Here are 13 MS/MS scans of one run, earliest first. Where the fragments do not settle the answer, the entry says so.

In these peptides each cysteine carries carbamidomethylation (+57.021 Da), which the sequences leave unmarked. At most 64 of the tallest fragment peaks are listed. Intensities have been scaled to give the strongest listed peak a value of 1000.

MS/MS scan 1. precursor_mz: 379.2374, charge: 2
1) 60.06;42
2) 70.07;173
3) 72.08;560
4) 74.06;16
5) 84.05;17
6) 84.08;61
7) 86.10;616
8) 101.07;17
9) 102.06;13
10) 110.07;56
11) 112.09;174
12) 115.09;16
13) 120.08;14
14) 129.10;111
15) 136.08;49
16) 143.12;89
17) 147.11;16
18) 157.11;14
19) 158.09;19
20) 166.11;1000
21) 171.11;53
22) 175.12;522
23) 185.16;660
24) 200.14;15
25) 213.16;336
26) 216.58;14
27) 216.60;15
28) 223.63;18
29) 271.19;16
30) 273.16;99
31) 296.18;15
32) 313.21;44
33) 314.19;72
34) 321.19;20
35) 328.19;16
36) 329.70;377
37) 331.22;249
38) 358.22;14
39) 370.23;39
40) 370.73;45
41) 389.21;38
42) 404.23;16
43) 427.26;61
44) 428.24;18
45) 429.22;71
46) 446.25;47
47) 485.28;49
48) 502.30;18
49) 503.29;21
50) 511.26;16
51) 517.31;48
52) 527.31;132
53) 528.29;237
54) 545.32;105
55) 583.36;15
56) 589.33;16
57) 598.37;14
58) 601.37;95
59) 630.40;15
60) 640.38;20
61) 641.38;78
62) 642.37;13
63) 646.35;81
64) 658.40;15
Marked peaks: no ion series assigned
Best match: none found

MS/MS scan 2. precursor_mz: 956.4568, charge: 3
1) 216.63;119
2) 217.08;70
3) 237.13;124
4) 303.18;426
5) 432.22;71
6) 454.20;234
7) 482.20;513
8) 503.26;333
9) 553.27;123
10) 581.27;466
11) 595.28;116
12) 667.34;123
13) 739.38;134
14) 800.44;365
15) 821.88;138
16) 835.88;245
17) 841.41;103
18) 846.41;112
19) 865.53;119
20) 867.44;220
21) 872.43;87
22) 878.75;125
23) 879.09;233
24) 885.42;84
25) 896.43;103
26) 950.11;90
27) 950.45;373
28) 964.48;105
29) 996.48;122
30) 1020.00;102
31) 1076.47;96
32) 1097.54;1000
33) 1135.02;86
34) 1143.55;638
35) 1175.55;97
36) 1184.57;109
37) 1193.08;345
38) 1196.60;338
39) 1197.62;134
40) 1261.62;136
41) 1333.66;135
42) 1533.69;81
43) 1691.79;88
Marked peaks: no ion series assigned
Best match: not identified

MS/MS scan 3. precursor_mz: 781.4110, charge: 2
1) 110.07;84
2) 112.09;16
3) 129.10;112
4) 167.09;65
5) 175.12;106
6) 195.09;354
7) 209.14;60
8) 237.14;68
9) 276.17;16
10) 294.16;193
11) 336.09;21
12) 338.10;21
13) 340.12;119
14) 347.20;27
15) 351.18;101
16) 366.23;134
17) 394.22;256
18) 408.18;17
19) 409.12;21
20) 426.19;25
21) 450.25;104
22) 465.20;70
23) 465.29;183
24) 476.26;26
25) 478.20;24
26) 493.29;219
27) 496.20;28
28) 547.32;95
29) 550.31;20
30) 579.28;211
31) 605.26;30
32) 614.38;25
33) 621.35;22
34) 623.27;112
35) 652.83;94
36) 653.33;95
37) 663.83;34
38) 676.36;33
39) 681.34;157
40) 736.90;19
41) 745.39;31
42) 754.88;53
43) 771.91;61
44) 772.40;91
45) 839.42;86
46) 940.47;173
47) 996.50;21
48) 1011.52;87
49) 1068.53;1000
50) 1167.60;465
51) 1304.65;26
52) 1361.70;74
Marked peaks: no ion series assigned
Best match: unknown
A peptide near this m/z would explain some peaks: AKGHVGATYESIATR, charge 2, m/z 780.91; its peaks: y1 175.12, y2 276.17, y3 347.20, b4 394.22, b5 493.29, y5 547.32, b7 621.35, y6 676.36, y7 839.42, y8 940.47, y9 1011.52, y10 1068.53, y11 1167.60

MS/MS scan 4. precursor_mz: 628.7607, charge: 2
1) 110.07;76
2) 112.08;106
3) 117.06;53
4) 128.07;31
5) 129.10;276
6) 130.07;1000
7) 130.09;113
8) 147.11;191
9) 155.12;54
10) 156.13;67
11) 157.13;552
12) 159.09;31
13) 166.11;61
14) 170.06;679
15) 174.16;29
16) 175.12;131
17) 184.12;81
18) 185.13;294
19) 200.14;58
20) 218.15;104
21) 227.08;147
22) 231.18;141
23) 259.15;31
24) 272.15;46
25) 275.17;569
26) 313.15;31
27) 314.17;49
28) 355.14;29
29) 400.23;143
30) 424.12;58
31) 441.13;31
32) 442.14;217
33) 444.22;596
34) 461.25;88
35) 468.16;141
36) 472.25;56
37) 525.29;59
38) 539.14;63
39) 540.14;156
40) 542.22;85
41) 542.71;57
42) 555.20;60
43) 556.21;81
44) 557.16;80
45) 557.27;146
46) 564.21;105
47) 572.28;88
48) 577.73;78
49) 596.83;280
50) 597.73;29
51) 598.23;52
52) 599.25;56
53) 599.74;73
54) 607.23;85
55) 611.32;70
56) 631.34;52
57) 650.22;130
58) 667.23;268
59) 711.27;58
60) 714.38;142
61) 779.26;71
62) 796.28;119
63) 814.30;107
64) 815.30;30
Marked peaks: no ion series assigned
Best match: none found

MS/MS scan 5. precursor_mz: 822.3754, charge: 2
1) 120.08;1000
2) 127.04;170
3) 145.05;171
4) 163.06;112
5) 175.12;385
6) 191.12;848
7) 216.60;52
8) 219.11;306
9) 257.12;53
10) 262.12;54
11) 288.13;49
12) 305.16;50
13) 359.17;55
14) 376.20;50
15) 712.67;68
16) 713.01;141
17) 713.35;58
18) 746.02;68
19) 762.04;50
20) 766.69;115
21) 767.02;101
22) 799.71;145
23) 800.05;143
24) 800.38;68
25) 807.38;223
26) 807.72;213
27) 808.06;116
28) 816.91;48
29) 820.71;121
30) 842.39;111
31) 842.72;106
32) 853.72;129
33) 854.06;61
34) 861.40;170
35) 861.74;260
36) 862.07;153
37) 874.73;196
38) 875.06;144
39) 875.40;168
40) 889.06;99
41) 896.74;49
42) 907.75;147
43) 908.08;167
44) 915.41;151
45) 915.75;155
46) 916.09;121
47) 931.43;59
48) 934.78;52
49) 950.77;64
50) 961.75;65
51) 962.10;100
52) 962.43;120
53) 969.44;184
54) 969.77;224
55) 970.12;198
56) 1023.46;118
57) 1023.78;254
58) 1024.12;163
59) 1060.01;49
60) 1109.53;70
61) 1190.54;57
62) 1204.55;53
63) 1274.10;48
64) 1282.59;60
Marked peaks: no ion series assigned
Best match: unknown

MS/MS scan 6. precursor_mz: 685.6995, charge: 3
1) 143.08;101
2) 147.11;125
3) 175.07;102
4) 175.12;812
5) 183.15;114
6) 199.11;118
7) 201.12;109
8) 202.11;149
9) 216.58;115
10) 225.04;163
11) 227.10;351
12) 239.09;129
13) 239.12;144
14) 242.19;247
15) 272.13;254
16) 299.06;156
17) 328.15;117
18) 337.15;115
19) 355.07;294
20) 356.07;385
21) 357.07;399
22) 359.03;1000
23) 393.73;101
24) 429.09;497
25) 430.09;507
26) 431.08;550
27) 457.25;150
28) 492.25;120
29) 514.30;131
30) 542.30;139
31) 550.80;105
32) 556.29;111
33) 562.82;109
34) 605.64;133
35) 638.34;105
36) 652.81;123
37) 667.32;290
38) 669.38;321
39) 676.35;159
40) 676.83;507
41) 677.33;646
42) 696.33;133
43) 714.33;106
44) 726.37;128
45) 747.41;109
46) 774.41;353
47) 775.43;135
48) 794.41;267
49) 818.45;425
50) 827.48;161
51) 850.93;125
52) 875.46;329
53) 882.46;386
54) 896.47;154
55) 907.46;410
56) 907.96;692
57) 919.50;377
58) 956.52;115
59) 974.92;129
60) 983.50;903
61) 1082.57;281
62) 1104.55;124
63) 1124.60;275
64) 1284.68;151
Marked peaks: no ion series assigned
Best match: no reliable match

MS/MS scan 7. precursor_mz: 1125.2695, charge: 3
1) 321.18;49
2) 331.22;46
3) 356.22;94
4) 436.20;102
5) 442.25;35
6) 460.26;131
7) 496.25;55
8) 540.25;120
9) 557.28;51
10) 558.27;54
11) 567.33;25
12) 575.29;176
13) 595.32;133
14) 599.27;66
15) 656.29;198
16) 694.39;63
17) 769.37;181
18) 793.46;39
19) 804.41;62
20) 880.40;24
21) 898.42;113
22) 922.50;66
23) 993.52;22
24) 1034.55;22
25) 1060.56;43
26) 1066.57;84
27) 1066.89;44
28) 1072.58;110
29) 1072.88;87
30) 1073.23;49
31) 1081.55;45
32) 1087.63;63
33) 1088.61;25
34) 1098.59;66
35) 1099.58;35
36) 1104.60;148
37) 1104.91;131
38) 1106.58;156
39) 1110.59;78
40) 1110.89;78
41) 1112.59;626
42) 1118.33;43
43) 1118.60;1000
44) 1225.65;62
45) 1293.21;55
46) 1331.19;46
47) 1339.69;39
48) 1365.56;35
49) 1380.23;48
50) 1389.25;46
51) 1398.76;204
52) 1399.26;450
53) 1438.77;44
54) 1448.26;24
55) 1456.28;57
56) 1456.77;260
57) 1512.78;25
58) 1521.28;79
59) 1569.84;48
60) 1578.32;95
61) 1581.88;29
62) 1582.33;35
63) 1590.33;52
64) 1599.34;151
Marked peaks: no ion series assigned
Best match: not identified

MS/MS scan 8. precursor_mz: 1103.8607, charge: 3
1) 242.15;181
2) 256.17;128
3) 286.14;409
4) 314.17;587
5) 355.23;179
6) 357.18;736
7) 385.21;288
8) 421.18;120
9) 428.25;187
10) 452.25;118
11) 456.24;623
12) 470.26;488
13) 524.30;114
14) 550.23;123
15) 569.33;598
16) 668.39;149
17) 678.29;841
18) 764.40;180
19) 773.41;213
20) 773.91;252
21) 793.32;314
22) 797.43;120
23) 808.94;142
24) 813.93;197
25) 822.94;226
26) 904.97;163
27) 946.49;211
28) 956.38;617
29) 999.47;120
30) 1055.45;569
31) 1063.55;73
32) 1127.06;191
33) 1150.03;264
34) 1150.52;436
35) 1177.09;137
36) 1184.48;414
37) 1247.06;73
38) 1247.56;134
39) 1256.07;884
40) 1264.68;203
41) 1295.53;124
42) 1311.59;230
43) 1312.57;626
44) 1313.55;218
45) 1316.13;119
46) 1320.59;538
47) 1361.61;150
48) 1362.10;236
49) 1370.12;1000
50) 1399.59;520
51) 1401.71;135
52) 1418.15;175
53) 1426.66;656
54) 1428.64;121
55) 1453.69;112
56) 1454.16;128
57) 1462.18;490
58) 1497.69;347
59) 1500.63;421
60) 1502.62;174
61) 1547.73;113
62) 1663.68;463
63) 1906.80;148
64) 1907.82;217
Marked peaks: no ion series assigned
Best match: unidentified

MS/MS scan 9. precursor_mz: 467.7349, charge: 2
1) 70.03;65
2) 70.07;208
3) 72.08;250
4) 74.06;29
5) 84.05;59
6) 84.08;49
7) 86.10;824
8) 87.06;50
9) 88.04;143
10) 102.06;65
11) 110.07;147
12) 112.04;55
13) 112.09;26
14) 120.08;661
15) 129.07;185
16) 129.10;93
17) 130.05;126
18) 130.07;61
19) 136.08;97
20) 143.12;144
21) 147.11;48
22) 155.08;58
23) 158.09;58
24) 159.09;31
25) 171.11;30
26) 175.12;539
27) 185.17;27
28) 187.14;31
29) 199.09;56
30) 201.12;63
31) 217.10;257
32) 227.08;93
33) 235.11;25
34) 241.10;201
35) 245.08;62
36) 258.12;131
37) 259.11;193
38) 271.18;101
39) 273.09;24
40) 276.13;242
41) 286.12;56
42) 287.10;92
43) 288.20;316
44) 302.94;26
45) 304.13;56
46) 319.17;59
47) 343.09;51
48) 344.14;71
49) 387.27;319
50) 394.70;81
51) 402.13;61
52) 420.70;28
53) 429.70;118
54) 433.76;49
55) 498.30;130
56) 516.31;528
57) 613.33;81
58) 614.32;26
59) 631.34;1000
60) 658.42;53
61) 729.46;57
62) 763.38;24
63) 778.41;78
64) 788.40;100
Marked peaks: no ion series assigned
Best match: unassigned

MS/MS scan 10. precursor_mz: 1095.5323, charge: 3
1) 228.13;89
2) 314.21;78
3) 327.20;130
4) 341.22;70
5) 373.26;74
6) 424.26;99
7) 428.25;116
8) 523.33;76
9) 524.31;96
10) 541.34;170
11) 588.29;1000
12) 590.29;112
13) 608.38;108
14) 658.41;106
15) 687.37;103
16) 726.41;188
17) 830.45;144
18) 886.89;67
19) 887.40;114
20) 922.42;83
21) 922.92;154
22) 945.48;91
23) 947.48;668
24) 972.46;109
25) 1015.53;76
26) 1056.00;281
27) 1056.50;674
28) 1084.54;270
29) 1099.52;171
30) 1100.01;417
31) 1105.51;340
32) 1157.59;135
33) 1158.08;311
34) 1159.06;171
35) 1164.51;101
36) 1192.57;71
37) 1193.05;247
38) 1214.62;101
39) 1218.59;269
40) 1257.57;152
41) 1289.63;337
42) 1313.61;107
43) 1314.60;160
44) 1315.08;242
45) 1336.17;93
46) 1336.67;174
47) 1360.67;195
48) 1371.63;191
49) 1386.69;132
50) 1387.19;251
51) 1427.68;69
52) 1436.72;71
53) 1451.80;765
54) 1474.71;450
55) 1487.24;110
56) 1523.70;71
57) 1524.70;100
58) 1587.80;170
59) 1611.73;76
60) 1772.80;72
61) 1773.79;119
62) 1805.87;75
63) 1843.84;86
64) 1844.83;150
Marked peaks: no ion series assigned
Best match: no peptide assigned

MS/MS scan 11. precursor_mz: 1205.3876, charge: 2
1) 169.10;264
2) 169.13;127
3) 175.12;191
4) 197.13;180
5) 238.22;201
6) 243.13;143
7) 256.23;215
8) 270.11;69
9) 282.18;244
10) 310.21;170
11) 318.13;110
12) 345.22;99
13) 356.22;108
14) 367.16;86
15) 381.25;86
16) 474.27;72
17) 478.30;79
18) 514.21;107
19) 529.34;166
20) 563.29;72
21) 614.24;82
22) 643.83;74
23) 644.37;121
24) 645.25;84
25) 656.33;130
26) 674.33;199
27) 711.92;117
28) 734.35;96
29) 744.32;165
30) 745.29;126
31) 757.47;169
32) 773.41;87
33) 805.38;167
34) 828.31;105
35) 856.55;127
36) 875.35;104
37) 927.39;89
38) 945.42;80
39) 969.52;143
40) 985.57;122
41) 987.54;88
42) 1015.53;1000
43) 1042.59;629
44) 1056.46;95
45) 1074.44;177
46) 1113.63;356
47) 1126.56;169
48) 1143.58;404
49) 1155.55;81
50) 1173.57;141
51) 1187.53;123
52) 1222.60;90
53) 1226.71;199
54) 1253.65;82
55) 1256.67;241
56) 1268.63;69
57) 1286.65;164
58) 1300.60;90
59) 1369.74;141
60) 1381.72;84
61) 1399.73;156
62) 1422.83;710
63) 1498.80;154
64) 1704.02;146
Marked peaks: no ion series assigned
Best match: unassigned

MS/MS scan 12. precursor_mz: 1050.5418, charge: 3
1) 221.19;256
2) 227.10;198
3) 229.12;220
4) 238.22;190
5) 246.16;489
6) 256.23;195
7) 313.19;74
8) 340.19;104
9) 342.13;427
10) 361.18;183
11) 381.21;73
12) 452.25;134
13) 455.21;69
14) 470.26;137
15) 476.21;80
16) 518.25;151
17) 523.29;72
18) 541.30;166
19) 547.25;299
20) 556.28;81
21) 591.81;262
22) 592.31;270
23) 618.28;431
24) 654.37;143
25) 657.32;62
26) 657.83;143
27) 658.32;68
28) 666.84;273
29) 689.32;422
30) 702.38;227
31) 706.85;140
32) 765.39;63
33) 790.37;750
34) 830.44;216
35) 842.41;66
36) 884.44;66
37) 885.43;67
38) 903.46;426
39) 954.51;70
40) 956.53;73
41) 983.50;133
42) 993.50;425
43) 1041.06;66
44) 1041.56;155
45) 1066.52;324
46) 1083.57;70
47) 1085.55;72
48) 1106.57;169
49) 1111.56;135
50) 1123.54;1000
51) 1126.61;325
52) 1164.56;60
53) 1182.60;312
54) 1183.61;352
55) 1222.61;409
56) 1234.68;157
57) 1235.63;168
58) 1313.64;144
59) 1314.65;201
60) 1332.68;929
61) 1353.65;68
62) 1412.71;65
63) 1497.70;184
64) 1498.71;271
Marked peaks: no ion series assigned
Best match: no confident match

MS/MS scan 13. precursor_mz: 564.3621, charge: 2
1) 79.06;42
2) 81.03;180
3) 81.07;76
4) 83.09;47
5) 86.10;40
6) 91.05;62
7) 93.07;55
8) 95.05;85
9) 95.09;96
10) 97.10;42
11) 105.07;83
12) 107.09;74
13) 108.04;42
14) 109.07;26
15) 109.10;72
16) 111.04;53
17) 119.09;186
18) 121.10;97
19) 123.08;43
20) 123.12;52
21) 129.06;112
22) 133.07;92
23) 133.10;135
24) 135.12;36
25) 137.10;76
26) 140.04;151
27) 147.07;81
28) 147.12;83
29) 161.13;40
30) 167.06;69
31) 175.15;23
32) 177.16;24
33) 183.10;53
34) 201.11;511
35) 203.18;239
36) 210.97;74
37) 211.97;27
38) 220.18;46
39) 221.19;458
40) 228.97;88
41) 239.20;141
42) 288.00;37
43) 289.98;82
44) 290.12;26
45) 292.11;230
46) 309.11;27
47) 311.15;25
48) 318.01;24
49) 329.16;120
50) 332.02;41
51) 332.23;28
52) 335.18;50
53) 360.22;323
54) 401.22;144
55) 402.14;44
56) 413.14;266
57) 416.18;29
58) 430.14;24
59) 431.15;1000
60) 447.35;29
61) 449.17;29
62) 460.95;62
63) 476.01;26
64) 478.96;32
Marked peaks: no ion series assigned
Best match: not identified

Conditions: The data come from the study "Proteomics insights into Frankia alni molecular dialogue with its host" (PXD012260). Sampled organism(s): Frankia alni ACN14a. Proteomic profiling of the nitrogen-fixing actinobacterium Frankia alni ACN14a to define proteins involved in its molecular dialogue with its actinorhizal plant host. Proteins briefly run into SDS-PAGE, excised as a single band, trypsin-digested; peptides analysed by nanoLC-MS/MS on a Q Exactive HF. Sample details: strain: ACN14a. Digest: trypsin.